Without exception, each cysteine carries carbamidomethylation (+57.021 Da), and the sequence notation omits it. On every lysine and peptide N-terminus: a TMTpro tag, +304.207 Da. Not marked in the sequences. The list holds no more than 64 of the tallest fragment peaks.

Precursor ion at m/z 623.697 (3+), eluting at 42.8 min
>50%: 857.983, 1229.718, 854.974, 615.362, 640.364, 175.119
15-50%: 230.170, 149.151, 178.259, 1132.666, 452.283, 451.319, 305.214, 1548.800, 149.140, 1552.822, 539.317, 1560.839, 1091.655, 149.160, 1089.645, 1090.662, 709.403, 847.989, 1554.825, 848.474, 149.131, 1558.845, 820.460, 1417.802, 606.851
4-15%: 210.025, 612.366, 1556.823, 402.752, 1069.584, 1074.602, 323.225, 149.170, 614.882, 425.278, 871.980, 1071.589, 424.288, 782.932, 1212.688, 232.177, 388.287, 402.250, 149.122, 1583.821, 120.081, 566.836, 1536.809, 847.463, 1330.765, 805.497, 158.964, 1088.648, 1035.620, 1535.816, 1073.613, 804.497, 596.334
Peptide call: FSTPPGEKLER (confidence 99%)
Measured neutral mass: 1868.069 Da | Residues the ladder does not order: G6-E7, K8-E10
Peak annotations: imm(F) = 120.081, y1 = 175.119, intact tag = 305.214, a1 = 424.288, y4²⁺ = 425.278, b1 = 452.283, b2 = 539.317, y7²⁺ = 566.836, y8-NH3²⁺ = 606.851, a3 = 612.366, y8²⁺ = 615.362, b3 = 640.364, y10²⁺ = 709.403, b10²⁺ = 847.989, y6 = 1035.620, y7 = 1132.666, y8-NH3 = 1212.688, y8 = 1229.718, y9 = 1330.765, y10 = 1417.802

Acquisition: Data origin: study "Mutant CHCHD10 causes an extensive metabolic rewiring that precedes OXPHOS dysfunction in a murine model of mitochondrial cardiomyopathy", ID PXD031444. The sample derives from Mus musculus. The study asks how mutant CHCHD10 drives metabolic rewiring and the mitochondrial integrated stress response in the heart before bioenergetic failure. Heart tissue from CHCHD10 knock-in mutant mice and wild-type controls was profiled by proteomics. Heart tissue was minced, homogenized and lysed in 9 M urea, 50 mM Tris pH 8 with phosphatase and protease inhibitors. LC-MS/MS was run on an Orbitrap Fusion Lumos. Recorded for this sample: material: heart. Protein cleavage by trypsin. Precursors were fragmented using HCD; instrument: Orbitrap Fusion Lumos.